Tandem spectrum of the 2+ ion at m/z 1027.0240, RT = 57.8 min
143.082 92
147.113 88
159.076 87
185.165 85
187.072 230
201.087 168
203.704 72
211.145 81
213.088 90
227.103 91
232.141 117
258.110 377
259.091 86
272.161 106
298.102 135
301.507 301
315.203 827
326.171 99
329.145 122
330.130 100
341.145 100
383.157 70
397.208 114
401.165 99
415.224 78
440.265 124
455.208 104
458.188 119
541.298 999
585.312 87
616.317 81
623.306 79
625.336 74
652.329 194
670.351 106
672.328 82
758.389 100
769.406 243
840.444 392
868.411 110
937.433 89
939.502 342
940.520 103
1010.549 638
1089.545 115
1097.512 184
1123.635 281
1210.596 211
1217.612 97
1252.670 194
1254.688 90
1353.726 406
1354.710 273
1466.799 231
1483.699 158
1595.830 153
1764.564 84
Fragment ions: int. AA = 143.082, y1 = 147.113, a2 = 159.076, b2 = 187.072, int. EA = 201.087, int. EP = 227.103, b3 = 258.110, int. EE = 259.091, y3 = 315.203, int. VEP = 326.171, b4 = 329.145, int. AEE = 330.130, int. AVEP = 397.208, int. EAAE = 401.165, b5 = 458.188, y5 = 541.298, y6-H2O = 652.329, y6 = 670.351, y7 = 769.406, y8 = 840.444, y9 = 939.502, y10 = 1010.549, y11 = 1123.635, y12 = 1252.670, y13 = 1353.726, y14 = 1466.799, y15 = 1595.830
Possible identities:
  GEAAEEITEIAVAVEPEPAK	99%
Elemental formula: C89H145N21O34; Precursor mass error: +3.5 ppm; Bonds covered: 16 of 19; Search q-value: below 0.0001; Neutral mass: 2052.033 Da

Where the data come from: The analysed material came from Streptomyces peucetius subsp. caesius. Proteins were proteolysed with trypsin. Data were collected with HCD fragmentation on Q Exactive HF.